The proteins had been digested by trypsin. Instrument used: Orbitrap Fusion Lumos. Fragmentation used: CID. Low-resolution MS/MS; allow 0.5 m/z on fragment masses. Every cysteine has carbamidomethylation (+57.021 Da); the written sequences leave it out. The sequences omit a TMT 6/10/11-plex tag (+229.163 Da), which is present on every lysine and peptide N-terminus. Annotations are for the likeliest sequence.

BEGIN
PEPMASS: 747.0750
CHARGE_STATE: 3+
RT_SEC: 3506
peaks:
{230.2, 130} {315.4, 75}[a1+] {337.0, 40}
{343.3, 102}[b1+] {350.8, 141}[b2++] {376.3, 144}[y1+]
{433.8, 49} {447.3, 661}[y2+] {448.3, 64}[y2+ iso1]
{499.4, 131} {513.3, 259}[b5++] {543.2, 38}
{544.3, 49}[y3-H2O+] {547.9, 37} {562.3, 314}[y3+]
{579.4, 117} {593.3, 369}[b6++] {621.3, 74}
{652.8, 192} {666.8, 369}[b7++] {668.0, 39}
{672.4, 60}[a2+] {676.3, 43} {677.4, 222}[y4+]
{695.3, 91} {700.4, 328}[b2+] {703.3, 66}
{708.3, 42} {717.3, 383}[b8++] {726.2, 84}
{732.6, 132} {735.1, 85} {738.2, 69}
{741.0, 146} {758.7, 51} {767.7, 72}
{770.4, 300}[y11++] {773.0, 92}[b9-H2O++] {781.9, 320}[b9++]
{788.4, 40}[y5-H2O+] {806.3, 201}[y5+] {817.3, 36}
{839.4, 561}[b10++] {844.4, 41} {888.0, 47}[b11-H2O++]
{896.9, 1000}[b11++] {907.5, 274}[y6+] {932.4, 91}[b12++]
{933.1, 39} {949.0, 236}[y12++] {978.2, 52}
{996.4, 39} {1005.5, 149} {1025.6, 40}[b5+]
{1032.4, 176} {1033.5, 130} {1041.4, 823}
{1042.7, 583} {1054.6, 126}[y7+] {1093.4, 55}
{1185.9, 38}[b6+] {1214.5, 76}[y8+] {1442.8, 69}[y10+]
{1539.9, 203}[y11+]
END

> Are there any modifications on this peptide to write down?
Nope.

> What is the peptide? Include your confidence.
IKPPMCFTEDDAK
How sure: 99%
Lower-ranked matches: n/a